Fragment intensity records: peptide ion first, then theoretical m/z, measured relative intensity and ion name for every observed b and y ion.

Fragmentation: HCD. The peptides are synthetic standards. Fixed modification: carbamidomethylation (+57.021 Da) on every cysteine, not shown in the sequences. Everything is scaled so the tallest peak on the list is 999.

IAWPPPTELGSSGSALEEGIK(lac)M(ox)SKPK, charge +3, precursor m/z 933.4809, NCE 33
147.113 192 y1
185.128 200 b2
244.166 808 y2
371.208 112 b3
372.261 126 y3
403.726 47 y6^2+
459.293 154 y4
468.261 289 b4
488.778 150 y8^2+
553.300 112 y9^2+
565.313 47 b5
606.328 200 y5
617.821 65 y10^2+
674.363 87 y11^2+
806.444 296 y6
897.451 126 y17^2+
919.528 84 y7
953.993 115 y18^2+
976.550 388 y8
1018.514 140 y19^2+
1069.038 75 y20^2+
1105.592 593 y9
1117.565 330 y21^2+
1149.594 221 b11
1166.091 999 y22^2+
1214.617 553 y23^2+
1234.635 304 y10
1236.626 121 b12
1347.719 210 y11
1505.788 67 y13

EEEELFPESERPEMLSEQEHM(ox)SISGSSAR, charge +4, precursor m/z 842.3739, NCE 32
175.119 66 y1
246.156 9 y2
259.092 480 b2
350.166 6 y10^3+
388.135 55 b3
420.220 20 y4
456.216 42 y9^2+
477.242 27 y5
517.178 93 b4
524.746 40 y10^2+
564.274 100 y6
589.266 9 y16^3+
589.267 9 y11^2+
630.262 37 b5
632.281 18 y17^3+
653.296 11 y12^2+
677.358 25 y7
717.818 11 y13^2+
761.334 15 y14^2+
764.390 74 y8
777.330 54 b6
788.690 41 y21^3+
801.352 5 b13^2+
817.876 5 y15^2+
831.704 9 y22^3+
864.055 999 y23^3+
911.425 58 y9
913.078 518 y24^3+
923.414 7 b15^2+
950.773 223 y25^3+
993.787 58 y26^3+
996.443 6 y18^2+
1031.452 15 b17^2+
1036.801 19 y27^3+
1048.484 37 y10
1074.494 34 y19^2+
1090.458 5 b9
1177.527 26 y11
1295.579 57 y23^2+
1305.585 6 y12
1445.623 2 b24^2+

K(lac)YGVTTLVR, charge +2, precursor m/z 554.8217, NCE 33
175.119 82 y1
274.187 13 y2
364.187 93 b2
387.271 28 y3
421.208 180 b3
454.764 40 y8^2+
488.319 36 y4
520.277 14 b4
589.367 239 y5
621.324 14 b5
688.435 81 y6
722.372 11 b6
745.457 999 y7
908.520 563 y8

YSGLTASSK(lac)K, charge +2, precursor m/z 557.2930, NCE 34
147.113 149 y1
251.103 291 b2
308.124 280 b3
347.229 270 y2
421.208 31 b4
434.261 235 y3
521.293 408 y4
592.330 455 y5
693.378 999 y6
806.462 133 y7
863.483 751 y8
950.515 611 y9

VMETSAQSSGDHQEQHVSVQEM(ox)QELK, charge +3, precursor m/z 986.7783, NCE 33
147.113 211 y1
231.116 999 b2
260.197 337 y2
360.159 350 b3
389.239 88 y3
461.206 130 b4
517.298 132 y4
664.333 95 y5
793.376 143 y6
921.435 267 y7
926.400 151 b17^2+
933.444 139 y15^2+
1020.503 172 y8
1062.984 135 y18^2+
1106.500 482 y19^2+
1107.535 698 y9
1170.530 155 y20^2+
1206.048 200 y21^2+
1249.564 166 y22^2+
1300.088 142 y23^2+
1343.662 119 y11

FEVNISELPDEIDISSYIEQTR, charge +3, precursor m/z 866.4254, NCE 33
175.119 322 y1
276.167 84 y2
277.118 294 b2
376.187 70 b3
404.225 179 y3
490.230 159 b4
533.268 282 y4
603.314 139 b5
646.352 351 y5
690.346 33 b6
809.415 296 y6
819.388 113 b7
896.447 513 y7
932.472 134 b8
983.479 999 y8
1096.563 250 y9
1211.590 467 y10
1273.595 36 b11
1324.674 84 y11
1453.717 37 y12
1501.706 40 b13
1568.744 45 y13
1665.797 54 y14

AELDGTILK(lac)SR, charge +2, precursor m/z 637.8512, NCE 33
175.119 308 y1
201.087 902 b2
262.151 237 y2
314.171 69 b3
429.198 29 b4
462.267 330 y3
575.351 655 y4
587.267 27 b6
688.435 454 y5
789.483 205 y6
846.504 887 y7
961.531 999 y8
1074.615 490 y9

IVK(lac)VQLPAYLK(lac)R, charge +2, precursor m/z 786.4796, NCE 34
175.119 227 y1
213.160 76 b2
375.235 36 y2
410.240 30 y6^2+
413.276 512 b3
488.319 51 y3
512.344 48 b4
640.403 35 b5
651.382 44 y4
722.420 32 y5
819.472 999 y6
932.556 305 y7
1060.615 602 y8
1159.683 501 y9
1359.799 158 y10